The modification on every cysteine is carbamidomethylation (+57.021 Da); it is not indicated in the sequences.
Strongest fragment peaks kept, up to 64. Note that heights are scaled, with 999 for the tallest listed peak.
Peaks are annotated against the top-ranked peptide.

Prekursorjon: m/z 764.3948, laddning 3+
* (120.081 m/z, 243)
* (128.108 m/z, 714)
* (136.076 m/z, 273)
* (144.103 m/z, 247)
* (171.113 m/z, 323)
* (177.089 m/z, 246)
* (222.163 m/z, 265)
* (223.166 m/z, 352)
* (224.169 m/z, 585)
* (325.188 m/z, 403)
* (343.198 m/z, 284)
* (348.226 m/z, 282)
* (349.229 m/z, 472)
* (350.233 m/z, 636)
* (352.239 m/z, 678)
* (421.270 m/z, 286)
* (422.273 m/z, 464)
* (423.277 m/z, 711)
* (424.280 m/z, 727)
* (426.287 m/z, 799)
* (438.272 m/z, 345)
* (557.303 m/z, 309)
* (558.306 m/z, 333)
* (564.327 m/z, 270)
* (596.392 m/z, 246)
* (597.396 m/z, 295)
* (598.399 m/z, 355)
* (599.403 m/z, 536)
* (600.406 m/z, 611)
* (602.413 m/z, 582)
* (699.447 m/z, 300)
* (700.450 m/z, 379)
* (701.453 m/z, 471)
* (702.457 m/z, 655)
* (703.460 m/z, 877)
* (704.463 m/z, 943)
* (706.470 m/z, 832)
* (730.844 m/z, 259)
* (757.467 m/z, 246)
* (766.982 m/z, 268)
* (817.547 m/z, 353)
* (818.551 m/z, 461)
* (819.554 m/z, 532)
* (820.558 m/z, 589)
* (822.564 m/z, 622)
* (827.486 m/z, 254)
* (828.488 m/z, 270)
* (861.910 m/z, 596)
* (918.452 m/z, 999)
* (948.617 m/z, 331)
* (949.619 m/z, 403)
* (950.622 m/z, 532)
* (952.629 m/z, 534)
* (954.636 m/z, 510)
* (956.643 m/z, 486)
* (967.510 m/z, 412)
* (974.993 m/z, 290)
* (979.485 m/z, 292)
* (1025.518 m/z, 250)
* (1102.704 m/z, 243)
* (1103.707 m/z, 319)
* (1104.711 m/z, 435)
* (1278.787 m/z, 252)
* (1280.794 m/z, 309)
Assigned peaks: 136.08 is imm Y | 171.11 is b2 | 325.19 is b4-H2O | 343.20 is b4 | 438.27 is b5-H2O | 730.84 is y13++ | 861.91 is y15++ | 918.45 is y16++ | 974.99 is y17++ | 979.49 is y9 | 1025.52 is y18++
Top hit: LGATIIYVTHDQTEAMTLGTR (confidence 0.90)
Mods: none
Molecular formula: C99H163N27O33S
Error: -0.1 ppm
Precursor neutral mass: 2290.163 Da
Order not shown by the fragments: L1-G2, Y7-V8, T9-Q12, T13-R21

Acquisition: Conditions of this sample: organism: mouse cecal microbiota; treatment: 100% U-13C glucose labelling; medium: deoxygenated M9 medium with 0.3 g/L sodium thioglycolate; setting: anaerobic incubation. Cleavage enzyme: trypsin. Peptides were fragmented with HCD and the spectra were recorded on Orbitrap Fusion Lumos.